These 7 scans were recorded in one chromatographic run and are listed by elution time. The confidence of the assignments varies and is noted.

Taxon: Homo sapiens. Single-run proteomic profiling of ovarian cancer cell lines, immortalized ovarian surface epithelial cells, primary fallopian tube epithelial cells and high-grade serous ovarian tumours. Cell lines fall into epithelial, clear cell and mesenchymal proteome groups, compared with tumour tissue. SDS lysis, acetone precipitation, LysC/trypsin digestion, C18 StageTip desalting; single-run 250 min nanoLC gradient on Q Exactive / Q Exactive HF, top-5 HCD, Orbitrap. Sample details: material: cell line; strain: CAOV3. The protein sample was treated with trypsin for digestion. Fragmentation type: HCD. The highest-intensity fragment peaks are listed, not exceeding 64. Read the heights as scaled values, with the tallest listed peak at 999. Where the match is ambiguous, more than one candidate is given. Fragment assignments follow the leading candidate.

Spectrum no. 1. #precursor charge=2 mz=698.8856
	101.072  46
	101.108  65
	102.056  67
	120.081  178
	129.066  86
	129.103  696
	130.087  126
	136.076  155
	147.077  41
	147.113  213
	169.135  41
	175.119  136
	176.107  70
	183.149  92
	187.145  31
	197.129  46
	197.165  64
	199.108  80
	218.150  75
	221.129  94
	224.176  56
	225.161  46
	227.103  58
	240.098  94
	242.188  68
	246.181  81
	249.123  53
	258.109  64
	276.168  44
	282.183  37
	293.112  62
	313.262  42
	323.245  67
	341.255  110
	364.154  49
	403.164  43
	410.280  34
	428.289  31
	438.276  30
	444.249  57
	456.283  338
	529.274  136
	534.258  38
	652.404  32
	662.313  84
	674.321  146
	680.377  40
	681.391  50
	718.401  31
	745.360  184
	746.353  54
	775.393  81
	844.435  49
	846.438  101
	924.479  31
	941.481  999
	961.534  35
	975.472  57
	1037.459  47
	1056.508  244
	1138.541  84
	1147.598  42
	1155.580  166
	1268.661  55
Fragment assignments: 175.119 y1 +R | 674.321 y8 | 745.360 y9 +A | 844.435 y10 +V | 941.481 y11 +P | 1056.508 y12 +D | 1155.580 y13 +V | 1268.661 y14 +L | 242.188 b2 +KL | 341.255 b3 +V | 456.283 b4 +D | 652.404 b6 +PV | 1138.541 y13-NH3 | 224.176 b2-H2O | 225.161 b2-NH3 | 323.245 b3-H2O | 438.276 b4-H2O | 101.108 a1 | 313.262 a3 | 428.289 a4 | 101.072 internal AG-CO | 129.066 internal AG | 169.135 internal PV-CO | 197.129 internal PV
Likeliest peptide: KLVDPVAGSGGPGSR - near certain
Modified residues: none; Theoretical neutral mass: 1395.7470 Da; Taxon: Homo sapiens; Neutral mass: 1395.757 Da

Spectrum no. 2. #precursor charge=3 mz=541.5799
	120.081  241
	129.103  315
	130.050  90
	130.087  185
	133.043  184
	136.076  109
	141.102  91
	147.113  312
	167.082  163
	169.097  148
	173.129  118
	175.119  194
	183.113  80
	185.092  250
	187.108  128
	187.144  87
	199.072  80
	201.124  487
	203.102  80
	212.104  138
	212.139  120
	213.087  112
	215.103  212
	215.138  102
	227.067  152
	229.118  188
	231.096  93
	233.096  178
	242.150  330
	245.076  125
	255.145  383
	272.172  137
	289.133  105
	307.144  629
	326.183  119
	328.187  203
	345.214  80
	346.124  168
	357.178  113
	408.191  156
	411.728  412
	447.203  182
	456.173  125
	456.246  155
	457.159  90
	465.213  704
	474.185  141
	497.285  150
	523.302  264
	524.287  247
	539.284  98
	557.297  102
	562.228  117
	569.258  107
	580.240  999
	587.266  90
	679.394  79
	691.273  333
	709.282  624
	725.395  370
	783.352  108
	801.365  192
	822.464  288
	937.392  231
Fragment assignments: 147.113 y1 +K | 307.144 y2 +C[Carbamidomethyl] | 408.191 y3 +T | 465.213 y4 +G | 580.240 y5 +D | 709.282 y6 +E | 937.392 y8 +DL | 215.103 b2 +VD | 328.187 b3 +I | 456.246 b4 +Q | 557.297 b5 +T | 801.365 b7 +ED | 129.103 y1-H2O | 130.087 y1-NH3 | 289.133 y2-H2O | 447.203 y4-H2O | 562.228 y5-H2O | 691.273 y6-H2O | 539.284 b5-H2O | 783.352 b7-H2O | 187.108 a2 | 201.124 internal DI-CO | 203.102 internal TE-CO | 213.087 internal TE-H2O | 227.067 internal ED-H2O | 229.118 internal DI | 231.096 internal TE | 242.150 internal IQ | 245.076 internal ED | 346.124 internal TED | 357.178 internal DIQ | 474.185 internal QTED | 133.043 imm(C(cam))
Likeliest peptide: VDIQTEDLEDGTC[Carbamidomethyl]K - near certain
Modified residues: carbamidomethylation on C13; Theoretical neutral mass: 1621.7141 Da; Taxon: Homo sapiens; Neutral mass: 1621.718 Da

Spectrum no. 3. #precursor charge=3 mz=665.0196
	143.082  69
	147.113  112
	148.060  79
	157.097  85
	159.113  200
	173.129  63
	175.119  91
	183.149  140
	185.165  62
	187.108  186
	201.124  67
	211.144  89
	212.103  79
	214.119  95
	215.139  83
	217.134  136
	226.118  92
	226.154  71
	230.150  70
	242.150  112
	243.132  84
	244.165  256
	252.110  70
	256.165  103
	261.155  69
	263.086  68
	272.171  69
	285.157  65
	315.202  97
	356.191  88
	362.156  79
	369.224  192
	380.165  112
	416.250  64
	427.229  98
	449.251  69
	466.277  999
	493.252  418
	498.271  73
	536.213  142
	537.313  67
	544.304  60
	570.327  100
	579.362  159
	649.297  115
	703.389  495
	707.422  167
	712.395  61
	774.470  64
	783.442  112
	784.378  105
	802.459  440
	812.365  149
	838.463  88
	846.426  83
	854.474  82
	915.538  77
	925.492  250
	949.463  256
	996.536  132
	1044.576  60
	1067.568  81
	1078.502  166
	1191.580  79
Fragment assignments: 175.119 y1 +R | 272.171 y2 +P | 369.224 y3 +P | 466.277 y4 +P | 579.362 y5 +L | 707.422 y6 +Q | 838.463 y7 +M | 925.492 y8 +S | 187.108 b2 +SV | 570.327 b6 | 712.395 b8 +AA | 783.442 b9 +A | 854.474 b10 +A | 996.536 b12 +AA | 449.251 y4-NH3 | 159.113 a2 | 214.119 internal AAA | 285.157 internal AAAA
Likeliest peptide: SVLQAAAAAAAAASMQLPPPR picked at isotope +1 - very likely
Modified residues: none; Theoretical neutral mass: 1991.0622 Da; Taxon: Homo sapiens; Neutral mass: 1992.037 Da (M+1 peak)

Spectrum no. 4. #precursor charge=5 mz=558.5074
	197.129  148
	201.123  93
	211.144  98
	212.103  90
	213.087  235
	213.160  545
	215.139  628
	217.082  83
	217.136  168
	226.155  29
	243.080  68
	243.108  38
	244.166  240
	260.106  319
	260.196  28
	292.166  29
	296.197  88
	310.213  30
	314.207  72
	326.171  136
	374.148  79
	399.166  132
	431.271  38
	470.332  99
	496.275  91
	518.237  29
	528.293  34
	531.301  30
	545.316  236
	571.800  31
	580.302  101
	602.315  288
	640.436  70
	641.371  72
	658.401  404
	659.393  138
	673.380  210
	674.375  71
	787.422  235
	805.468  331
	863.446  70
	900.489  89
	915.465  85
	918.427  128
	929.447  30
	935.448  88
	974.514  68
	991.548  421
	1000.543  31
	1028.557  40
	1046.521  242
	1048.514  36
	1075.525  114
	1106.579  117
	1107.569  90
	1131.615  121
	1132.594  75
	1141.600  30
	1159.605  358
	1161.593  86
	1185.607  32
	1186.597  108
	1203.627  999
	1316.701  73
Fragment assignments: 431.271 y3 +RQK | 545.316 y4 +N | 658.401 y5 +L | 805.468 y6 +F | 991.548 y7 +W | 496.275 y7^2 | 1106.579 y8 +D | 1203.627 y9 +P | 602.315 y9^2 | 1316.701 y10 +I | 213.160 b2 +VI | 314.207 b3 +T | 528.293 y4-NH3 | 641.371 y5-NH3 | 974.514 y7-NH3 | 1185.607 y9-H2O | 1186.597 y9-NH3 | 296.197 b3-H2O | 197.129 internal IT-H2O | 211.144 internal IP | 212.103 internal NP | 213.087 internal PD | 215.139 internal IT | 243.108 internal QN | 260.106 internal MQ | 292.166 internal YK | 326.171 internal IPD | 374.148 internal MQN | 399.166 internal PDW | 531.301 internal FLNR | 673.380 internal PRQYK
Likeliest peptide: VITIMQNPRQYKIPDWFLNRQK - very likely
Modified residues: none; Theoretical neutral mass: 2787.5007 Da; Taxon: Homo sapiens; Neutral mass: 2787.501 Da

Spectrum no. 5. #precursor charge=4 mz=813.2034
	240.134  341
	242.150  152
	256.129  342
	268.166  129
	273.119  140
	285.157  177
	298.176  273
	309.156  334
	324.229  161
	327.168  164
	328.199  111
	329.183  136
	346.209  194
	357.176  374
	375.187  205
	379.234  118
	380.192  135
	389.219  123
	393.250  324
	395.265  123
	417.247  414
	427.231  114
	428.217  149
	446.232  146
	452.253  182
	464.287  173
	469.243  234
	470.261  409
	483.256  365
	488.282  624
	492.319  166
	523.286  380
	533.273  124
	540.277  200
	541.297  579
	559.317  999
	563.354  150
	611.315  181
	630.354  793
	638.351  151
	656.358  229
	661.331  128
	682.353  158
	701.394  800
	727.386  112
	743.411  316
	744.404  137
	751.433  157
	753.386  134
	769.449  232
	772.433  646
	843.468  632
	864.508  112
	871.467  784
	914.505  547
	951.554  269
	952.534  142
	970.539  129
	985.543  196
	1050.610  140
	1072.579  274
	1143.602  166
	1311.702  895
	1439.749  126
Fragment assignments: 346.209 y3 +QAK | 417.247 y4 +A | 488.282 y5 +A | 630.354 y7 +AA | 701.394 y8 +A | 772.433 y9 +A | 843.468 y10 +A | 914.505 y11 +A | 985.543 y12 +A | 1072.579 y13 +S | 1143.602 y14 +A | 1311.702 y16 +PA | 1439.749 y17 +Q | 375.187 b4 | 559.317 b6 +IA | 656.358 b7 +P | 769.449 b8 +I | 328.199 y3-H2O | 329.183 y3-NH3 | 256.129 b3-H2O | 357.176 b4-H2O | 470.261 b5-H2O | 541.297 b6-H2O | 638.351 b7-H2O | 751.433 b8-H2O | 864.508 b9-H2O | 951.554 b10-H2O | 1050.610 b11-H2O | 240.134 internal PAA | 242.150 internal LQ | 273.119 internal SGQ | 285.157 internal AAAA | 298.176 internal PLS | 324.229 internal PIL | 327.168 internal PAAS | 389.219 internal QFL | 395.265 internal IAPI | 469.243 internal PAASAA | 483.256 internal PLSGQ
Likeliest peptide: TTATIAPILSVPLSGQFLQPAASAAAAAAAAAQAK - near certain
Modified residues: none; Theoretical neutral mass: 3248.7769 Da; Taxon: Homo sapiens; Neutral mass: 3248.784 Da

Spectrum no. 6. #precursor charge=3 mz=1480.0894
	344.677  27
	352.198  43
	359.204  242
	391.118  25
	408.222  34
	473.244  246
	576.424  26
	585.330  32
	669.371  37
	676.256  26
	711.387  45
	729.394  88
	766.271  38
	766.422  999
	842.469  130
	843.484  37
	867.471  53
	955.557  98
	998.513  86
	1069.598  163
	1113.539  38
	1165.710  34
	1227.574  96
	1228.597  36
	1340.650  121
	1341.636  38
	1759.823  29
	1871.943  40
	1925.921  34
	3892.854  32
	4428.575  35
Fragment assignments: 359.204 y3 +PSR | 473.244 y4 +N | 669.371 y6 +PV | 766.422 y7 +P | 867.471 y8 +T | 998.513 y9 +M | 1113.539 y10 +D | 1227.574 y11 +N | 1340.650 y12 +L | 352.198 b3 +THL | 729.394 b6 +YTL | 842.469 b7 +I | 955.557 b8 +L | 1069.598 b9 +N | 1871.943 b16 | 711.387 b6-H2O | 408.222 internal PPVN
Likeliest peptide: THLYTLILNPDNSFEILVDQSVVNSGNLLNDMTPPVNPSR picked at isotope +1 - likely; or THLYTLILNPDNSFEILVDQSVVN[Deamidated]SGNLLNDMTPPVNPSR - long shot; or THLYTLILNPDNSFEILVDQSVVNSGN[Deamidated]LLNDMTPPVNPSR - long shot
Taxon: Homo sapiens; Neutral mass: 4437.246 Da (M+1 peak)

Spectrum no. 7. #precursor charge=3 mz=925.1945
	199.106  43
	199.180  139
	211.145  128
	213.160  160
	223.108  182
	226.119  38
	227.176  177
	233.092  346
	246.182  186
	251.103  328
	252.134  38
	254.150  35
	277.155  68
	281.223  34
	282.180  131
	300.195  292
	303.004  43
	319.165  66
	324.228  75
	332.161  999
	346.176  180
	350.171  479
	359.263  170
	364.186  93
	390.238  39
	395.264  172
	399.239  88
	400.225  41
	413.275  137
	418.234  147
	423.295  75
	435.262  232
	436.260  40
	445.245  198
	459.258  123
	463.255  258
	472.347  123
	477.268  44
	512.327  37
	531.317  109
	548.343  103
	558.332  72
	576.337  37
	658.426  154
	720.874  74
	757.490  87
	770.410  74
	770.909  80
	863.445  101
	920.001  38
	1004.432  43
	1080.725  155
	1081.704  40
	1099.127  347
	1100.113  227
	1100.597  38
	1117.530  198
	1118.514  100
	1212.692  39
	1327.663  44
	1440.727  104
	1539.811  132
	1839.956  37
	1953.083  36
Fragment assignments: 246.182 y2 +VK | 359.263 y3 +L | 472.347 y4 +L | 658.426 y5 +W | 757.490 y6 +V | 1080.725 y9 +PLI | 1099.127 y18^2 | 251.103 b2 +YS | 350.171 b3 +V | 463.255 b4 +L | 576.337 b5 +L | 233.092 b2-H2O | 332.161 b3-H2O | 445.245 b4-H2O | 558.332 b5-H2O | 223.108 a2 | 435.262 a4 | 548.343 a5 | 199.106 internal PT | 199.180 internal LL-CO | 211.145 internal LP | 213.160 internal VL | 227.176 internal LL | 324.228 internal LLP | 399.239 internal IVW | 413.275 internal SVLL | 423.295 internal VLLP | 512.327 internal LIVW
Likeliest peptide: YSVLLPTYNERENLPLIVWLLVK picked at isotope +1 - toss-up; or YSVLLPTYNEREN[Deamidated]LPLIVWLLVK - long shot; or YSVLLPTYN[Deamidated]ERENLPLIVWLLVK - long shot
Taxon: Homo sapiens; Neutral mass: 2772.562 Da (M+1 peak)